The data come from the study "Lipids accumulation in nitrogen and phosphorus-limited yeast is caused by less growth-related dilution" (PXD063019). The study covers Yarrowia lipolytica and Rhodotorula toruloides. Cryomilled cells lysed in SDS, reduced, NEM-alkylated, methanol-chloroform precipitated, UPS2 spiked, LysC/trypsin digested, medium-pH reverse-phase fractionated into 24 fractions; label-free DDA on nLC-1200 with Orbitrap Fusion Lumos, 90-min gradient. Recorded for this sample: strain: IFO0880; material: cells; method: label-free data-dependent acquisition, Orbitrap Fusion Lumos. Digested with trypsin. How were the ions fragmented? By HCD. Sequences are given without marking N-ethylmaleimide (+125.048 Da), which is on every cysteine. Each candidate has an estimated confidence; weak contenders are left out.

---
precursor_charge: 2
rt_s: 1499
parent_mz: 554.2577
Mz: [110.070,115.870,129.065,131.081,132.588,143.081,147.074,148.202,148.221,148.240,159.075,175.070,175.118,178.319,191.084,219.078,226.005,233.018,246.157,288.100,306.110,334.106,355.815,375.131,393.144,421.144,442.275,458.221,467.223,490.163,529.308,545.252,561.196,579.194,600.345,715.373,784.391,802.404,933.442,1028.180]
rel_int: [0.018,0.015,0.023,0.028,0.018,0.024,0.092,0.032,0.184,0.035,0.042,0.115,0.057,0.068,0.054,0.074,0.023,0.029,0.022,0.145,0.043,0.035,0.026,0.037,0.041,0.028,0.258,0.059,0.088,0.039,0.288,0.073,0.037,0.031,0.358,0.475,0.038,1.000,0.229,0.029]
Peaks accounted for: {"y1 +R": 175.12, "y2 +A": 246.16, "y4 +PV": 442.28, "y5 +S": 529.31, "y6 +A": 600.35, "y7 +D": 715.37, "y8 +S": 802.40, "y9 +M": 933.44, "y9²⁺": 467.22, "b2 +SS": 175.07, "b3 +M": 306.11, "b4 +S": 393.14, "y8-H2O": 784.39, "y9-H2O²⁺": 458.22, "b3-H2O": 288.10, "b4-H2O": 375.13, "b5-H2O": 490.16, "b6-H2O": 561.20, "a2": 147.07, "precursor-H2O²⁺": 545.25, "internal AS-CO": 131.08, "internal AS": 159.08, "internal SM-CO": 191.08, "internal SM": 219.08, "internal MSD": 334.11}
Ranking:
  SSMSDASPVAR - near certain
Modifications: none
Monoisotopic mass: 1106.5026 Da
Matched intensity: 86%
Bonds covered: 8 of 10
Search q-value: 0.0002
Neutral mass: 1106.501 Da